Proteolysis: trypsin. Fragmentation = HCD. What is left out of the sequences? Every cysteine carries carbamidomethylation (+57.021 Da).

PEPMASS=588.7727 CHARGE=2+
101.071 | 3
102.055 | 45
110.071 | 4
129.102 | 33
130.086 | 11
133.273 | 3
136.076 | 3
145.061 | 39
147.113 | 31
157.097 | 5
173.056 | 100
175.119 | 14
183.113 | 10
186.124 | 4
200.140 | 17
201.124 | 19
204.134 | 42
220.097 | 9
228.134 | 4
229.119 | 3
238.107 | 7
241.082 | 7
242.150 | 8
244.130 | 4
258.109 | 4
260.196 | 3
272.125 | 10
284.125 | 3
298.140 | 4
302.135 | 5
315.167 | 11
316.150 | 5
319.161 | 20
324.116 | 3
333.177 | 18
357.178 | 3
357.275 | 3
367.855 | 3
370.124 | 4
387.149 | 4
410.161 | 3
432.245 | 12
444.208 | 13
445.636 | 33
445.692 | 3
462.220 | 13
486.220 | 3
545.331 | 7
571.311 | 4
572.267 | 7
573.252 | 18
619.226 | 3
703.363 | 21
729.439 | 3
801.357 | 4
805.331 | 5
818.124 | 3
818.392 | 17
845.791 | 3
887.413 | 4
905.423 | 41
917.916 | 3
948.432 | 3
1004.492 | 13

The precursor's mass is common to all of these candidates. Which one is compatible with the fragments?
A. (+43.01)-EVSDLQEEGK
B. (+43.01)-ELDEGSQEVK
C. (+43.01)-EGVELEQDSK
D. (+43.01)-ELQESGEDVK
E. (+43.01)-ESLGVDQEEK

(A)
How many b and y ions match? 10 for A, 3 for B, 3 for C, 3 for D and 3 for E.

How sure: very strong, 99%
Fragment assignments: b1 (173.056), Imm-E (102.055), y2 (204.134), y8 (905.423), a1 (145.061), y1-H2O (129.102), y1 (147.113), y6 (703.363), internal DL-CO (201.124), y3 (333.177), y5-NH3 (573.252), y7 (818.392), y4-H2O (444.208), y9 (1004.492), y4 (462.220), y3-H2O (315.167), y1-NH3 (130.086), b2 (272.125), internal LQ (242.150), y5-H2O (572.267), y3-NH3 (316.150), internal VSD (302.135), internal QEE (387.149), y7-NH3 (801.357), y8-H2O (887.413), internal QE (258.109), y2-H2O (186.124), a2 (244.130), internal DLQ (357.178), internal DL (229.119), Imm-Q (101.071), internal DLQE (486.220), internal VSD-H2O (284.125)